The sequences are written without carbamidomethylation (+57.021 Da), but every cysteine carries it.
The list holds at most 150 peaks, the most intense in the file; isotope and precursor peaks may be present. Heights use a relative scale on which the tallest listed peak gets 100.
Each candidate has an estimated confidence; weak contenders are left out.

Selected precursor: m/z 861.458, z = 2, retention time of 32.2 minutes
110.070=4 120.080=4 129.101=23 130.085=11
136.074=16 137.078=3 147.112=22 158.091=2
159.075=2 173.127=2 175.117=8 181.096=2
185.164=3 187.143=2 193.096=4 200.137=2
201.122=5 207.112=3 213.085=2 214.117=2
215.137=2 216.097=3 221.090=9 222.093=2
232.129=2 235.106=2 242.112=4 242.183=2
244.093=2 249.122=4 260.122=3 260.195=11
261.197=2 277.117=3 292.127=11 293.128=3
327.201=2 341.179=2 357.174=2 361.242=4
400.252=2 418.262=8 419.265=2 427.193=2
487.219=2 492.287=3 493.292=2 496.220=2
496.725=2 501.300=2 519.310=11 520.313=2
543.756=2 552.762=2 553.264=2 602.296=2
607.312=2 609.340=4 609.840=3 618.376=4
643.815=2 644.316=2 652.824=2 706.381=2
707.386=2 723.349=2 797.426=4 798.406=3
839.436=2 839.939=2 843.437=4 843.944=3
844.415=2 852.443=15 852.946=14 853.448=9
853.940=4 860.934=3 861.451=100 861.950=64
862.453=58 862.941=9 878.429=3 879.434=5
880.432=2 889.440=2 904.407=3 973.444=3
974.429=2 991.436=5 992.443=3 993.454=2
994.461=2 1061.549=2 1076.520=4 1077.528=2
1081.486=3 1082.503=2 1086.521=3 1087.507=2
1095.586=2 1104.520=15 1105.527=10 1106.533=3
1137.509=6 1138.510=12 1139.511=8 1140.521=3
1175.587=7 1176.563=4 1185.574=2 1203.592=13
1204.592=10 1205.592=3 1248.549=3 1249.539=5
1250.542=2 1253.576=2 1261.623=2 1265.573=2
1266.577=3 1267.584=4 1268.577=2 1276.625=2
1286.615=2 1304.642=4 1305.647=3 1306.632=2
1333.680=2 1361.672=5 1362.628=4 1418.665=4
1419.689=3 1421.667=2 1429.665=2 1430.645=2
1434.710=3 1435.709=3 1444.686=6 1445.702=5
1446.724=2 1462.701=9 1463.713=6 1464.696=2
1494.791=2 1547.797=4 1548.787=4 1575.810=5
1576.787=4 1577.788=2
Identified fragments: 861.451 -> precursor 2+ | 861.950 -> precursor 2+ 13C | 862.453 -> precursor 2+ 13C2 | 129.101 -> y1-H2O | 147.112 -> y1 | 1104.520 -> b9 | 852.443 -> precursor-H2O 2+ | 852.946 -> precursor-H2O 2+ 13C | 1203.592 -> b10 | 130.085 -> y1-NH3 | 519.310 -> y5 | 260.195 -> y2 | 1204.592 -> b10 13C | 1105.527 -> b9 13C | 1462.701 -> b13 | 853.448 -> precursor-H2O 2+ 13C2 | 418.262 -> y4 | 1444.686 -> b13-H2O | 1463.713 -> b13 13C | 991.436 -> b8 | 1445.702 -> b13-H2O 13C | 201.122 -> SI internal | 1361.672 -> b12 | 1575.810 -> b14 | 1304.642 -> b11 | 1547.797 -> a14 | 609.340 -> y11 2+ | 120.080 -> immonium F | 1548.787 -> a14 13C | 361.242 -> y3 | 242.112 -> TGT-H2O internal | 249.122 -> a2 | 618.376 -> y6 | 260.122 -> TGT internal | 1305.647 -> b11 13C | 1435.709 -> a13 13C | 1086.521 -> b9-H2O | 1106.533 -> b9 13C2 | 1205.592 -> b10 13C2 | 904.407 -> b7 | 1434.710 -> a13 | 992.443 -> b8 13C | 609.840 -> y11 2+ 13C | 216.097 -> NE-CO internal | 277.117 -> b2 | 973.444 -> b8-H2O | 400.252 -> y4-H2O | 215.137 -> TI internal | 543.756 -> b9-H2O 2+ | 187.143 -> TI-CO internal | 159.075 -> TG internal | 1286.615 -> b11-H2O | 1087.507 -> b9-NH3 | 652.824 -> b11 2+ | 643.815 -> b11-H2O 2+ | 552.762 -> b9 2+ | 496.220 -> b8 2+ | 520.313 -> y5 13C | 723.349 -> b13-NH3 2+ | 487.219 -> b4-H2O | 644.316 -> b11-H2O 2+ 13C | 553.264 -> b9 2+ 13C | 602.296 -> b10 2+ | 242.183 -> y2-H2O | 501.300 -> y5-H2O | 419.265 -> y4 13C | 244.093 -> NE internal | 261.197 -> y2 13C | 1185.574 -> b10-H2O | 496.725 -> b8 2+ 13C | 173.127 -> SI-CO internal
Plausible peptides:
1. EFLDRNESIVTGTIK [very strong, 99%]
PTMs: none; Elemental formula: C75H124N20O26; Theoretical neutral mass: 1720.8996 Da; Matched intensity: 68%; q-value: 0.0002; Precursor neutral mass: 1720.901 Da
Likely co-fragmented peptide: GYAYQGSDGDVDFAVR, charge 2, m/z 860.38; its peaks: 175.117 -> y1 | 221.090 -> b2 | 292.127 -> b3 | 492.287 -> y4 | 607.312 -> y5 | 706.381 -> y6 | 878.429 -> y8 | 993.454 -> y9 | 1137.509 -> y11 | 1265.573 -> y12

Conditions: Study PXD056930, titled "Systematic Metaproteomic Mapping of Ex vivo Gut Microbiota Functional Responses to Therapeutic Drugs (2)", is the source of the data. The sample: organism: human gut metagenome; material: feces (ex vivo cultured gut microbiota). The sample was digested using trypsin. These are HCD spectra acquired on Orbitrap Exploris 480.